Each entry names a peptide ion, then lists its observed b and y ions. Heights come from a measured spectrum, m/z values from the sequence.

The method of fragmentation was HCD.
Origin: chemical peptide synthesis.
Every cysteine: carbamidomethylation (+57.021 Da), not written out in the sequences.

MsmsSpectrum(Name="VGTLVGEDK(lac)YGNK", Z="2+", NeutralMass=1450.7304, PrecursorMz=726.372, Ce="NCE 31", mz=[1194.60, 1191.59, 1081.52, 982.45, 925.43, 796.38, 681.36, 656.36, 653.32, 597.80, 567.79, 541.26, 527.32, 491.73, 481.24, 470.30, 371.23, 318.18, 261.16, 258.14, 157.10, 147.11], intensity=[21, 7, 255, 1000, 85, 324, 358, 12, 56, 27, 41, 89, 16, 11, 450, 80, 406, 272, 152, 683, 219, 188], assignment=["y10", "b11", "y9", "y8", "y7", "y6", "y5", "b7", "b12++", "y10++", "b10++", "y9++", "b6", "y8++", "y4", "b5", "b4", "y3", "y2", "b3", "b2", "y1"])

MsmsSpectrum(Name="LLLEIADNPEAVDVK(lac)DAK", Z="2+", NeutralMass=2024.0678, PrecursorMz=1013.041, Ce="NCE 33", mz=[1798.91, 1685.82, 1556.78, 1443.70, 1372.66, 1257.63, 1143.59, 1108.59, 1046.54, 917.49, 882.49, 846.46, 768.45, 747.39, 653.42, 632.36, 629.32, 582.39, 572.30, 533.29, 469.30, 340.26, 333.18, 227.18, 218.15, 147.11], intensity=[29, 37, 138, 387, 262, 224, 1000, 15, 81, 256, 22, 235, 51, 444, 17, 366, 29, 54, 49, 456, 527, 289, 154, 872, 119, 72], assignment=["y16", "y15", "y14", "y13", "y12", "y11", "y10", "b10", "y9", "y8", "b8", "y7", "b7", "y6", "b6", "y5", "y11++", "b5", "y10++", "y4", "b4", "b3", "y3", "b2", "y2", "y1"])

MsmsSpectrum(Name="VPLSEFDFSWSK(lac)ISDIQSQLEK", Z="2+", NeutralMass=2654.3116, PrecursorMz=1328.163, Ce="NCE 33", mz=[1982.97, 1867.94, 1720.88, 1633.84, 1447.76, 1360.73, 1295.59, 1208.56, 1160.62, 1047.53, 1022.48, 960.50, 935.45, 845.47, 788.38, 732.39, 673.36, 604.33, 526.29, 517.30, 397.24, 389.24, 310.21, 276.16, 197.13, 147.11], intensity=[64, 122, 340, 251, 604, 355, 80, 87, 625, 1000, 52, 291, 177, 502, 465, 578, 131, 889, 351, 228, 183, 336, 218, 210, 660, 213], assignment=["y16", "y15", "y14", "y13", "y12", "y11", "b11", "b10", "y10", "y9", "b9", "y8", "b8", "y7", "b7", "y6", "b6", "y5", "b5", "y4", "b4", "y3", "b3", "y2", "b2", "y1"])